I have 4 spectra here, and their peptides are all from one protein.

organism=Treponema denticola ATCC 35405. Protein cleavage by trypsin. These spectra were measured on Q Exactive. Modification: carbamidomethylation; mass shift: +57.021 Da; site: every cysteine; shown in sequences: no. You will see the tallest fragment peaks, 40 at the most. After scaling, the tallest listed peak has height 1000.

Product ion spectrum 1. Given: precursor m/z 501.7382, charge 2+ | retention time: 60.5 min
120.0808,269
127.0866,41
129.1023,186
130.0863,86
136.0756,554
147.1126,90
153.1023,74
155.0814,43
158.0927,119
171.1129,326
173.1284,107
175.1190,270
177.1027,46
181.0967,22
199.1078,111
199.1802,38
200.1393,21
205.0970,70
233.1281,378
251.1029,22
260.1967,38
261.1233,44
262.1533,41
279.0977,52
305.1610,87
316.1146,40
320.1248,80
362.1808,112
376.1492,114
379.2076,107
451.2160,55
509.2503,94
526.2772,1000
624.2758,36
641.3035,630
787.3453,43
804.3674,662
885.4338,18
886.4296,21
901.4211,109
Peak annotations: 175.1190 y(1) | 379.2076 y(3) | 526.2772 y(4) | 641.3035 y(5) | 804.3674 y(6) | 901.4211 y(7) | 451.2160 y(7)²⁺ | 199.1078 b(2) | 158.0927 y(1)-NH3 | 305.1610 y(2)-NH3 | 362.1808 y(3)-NH3 | 509.2503 y(4)-NH3 | 787.3453 y(6)-NH3 | 181.0967 b(2)-H2O | 171.1129 a(2) | 177.1027 int(FG-CO) | 205.0970 int(FG) | 233.1281 int(PY-CO) | 251.1029 int(YD-CO) | 261.1233 int(PY) | 279.0977 int(YD) | 320.1248 int(DFG) | 376.1492 int(PYD) | 120.0808 Imm-F | 136.0756 Imm-Y
Ranking:
1. TPYDFGFR (firm)

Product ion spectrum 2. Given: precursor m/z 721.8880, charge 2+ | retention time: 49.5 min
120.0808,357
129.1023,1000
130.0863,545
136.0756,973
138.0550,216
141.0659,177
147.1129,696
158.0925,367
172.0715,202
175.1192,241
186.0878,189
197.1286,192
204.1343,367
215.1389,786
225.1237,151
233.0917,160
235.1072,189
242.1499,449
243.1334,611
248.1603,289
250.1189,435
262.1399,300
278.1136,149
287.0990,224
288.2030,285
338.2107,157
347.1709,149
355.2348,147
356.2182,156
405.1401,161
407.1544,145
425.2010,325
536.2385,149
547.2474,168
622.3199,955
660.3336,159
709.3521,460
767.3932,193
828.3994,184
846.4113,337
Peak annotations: 147.1129 y(1) | 248.1603 y(2) | 622.3199 y(6) | 709.3521 y(7) | 846.4113 y(8) | 243.1334 b(2) | 356.2182 b(3) | 129.1023 y(1)-H2O | 130.0863 y(1)-NH3 | 828.3994 y(8)-H2O | 225.1237 b(2)-H2O | 338.2107 b(3)-H2O | 215.1389 a(2) | 242.1499 int(LQ) | 278.1136 int(GGY) | 355.2348 int(LLQ) | 136.0756 Imm-Y
Ranking:
1. ELLQIHSPGGYTK (firm)

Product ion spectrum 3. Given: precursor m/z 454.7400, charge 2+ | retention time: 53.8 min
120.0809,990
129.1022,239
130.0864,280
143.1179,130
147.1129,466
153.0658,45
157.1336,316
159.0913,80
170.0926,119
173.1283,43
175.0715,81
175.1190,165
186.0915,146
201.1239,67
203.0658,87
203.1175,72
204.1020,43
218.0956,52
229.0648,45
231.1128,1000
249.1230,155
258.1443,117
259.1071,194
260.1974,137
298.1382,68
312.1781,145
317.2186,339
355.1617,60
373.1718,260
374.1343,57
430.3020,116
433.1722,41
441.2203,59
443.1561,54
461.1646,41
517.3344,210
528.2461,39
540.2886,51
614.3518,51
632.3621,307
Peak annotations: 147.1129 y(1) | 260.1974 y(2) | 317.2186 y(3) | 430.3020 y(4) | 517.3344 y(5) | 632.3621 y(6) | 129.1022 y(1)-H2O | 130.0864 y(1)-NH3 | 614.3518 y(6)-H2O | 259.1071 b(2)-H2O | 374.1343 b(3)-H2O | 461.1646 b(4)-H2O | 249.1230 a(2) | 173.1283 int(SL-CO) | 175.0715 int(DS-CO) | 201.1239 int(SL) | 203.0658 int(DS) | 258.1443 int(SLG) | 373.1718 int(DSLG) | 120.0809 Imm-F
Ranking:
1. EFDSLGIK (firm)

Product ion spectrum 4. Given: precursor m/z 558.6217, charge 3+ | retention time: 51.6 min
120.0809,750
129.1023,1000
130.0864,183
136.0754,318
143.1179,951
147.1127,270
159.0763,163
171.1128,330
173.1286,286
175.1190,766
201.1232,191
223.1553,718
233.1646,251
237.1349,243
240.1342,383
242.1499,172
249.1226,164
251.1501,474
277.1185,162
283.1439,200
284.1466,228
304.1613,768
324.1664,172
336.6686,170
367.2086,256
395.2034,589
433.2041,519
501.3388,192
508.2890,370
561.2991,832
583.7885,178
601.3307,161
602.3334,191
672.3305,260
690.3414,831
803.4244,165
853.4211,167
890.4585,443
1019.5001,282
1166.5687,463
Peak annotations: 175.1190 y(1) | 304.1613 y(2) | 433.2041 y(3) | 561.2991 y(4) | 690.3414 y(5) | 803.4244 y(6) | 890.4585 y(7) | 1019.5001 y(8) | 1166.5687 y(9) | 583.7885 y(9)²⁺ | 159.0763 b(2) | 395.2034 b(4) | 508.2890 b(5) | 672.3305 y(5)-H2O | 336.6686 y(5)-H2O²⁺ | 240.1342 b(3)-H2O | 853.4211 b(8)-H2O | 367.2086 a(4) | 173.1286 int(SI-CO) | 201.1232 int(SI) | 223.1553 int(HI-CO) | 237.1349 int(VH) | 249.1226 int(FE-CO) | 251.1501 int(HI) | 277.1185 int(FE) | 324.1664 int(SVH) | 120.0809 Imm-F
Ranking:
1. ASVHIFESIEKEER (firm)

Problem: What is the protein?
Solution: Uncharacterized protein (TDE_0017, Q73RR8).

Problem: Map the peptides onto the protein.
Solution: ELLQIHSPGGYTK (12-24), EFDSLGIK (33-40), ASVHIFESIEKEER (121-134), TPYDFGFR (262-269).

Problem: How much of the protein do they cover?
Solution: 43 out of 342 residues (13%).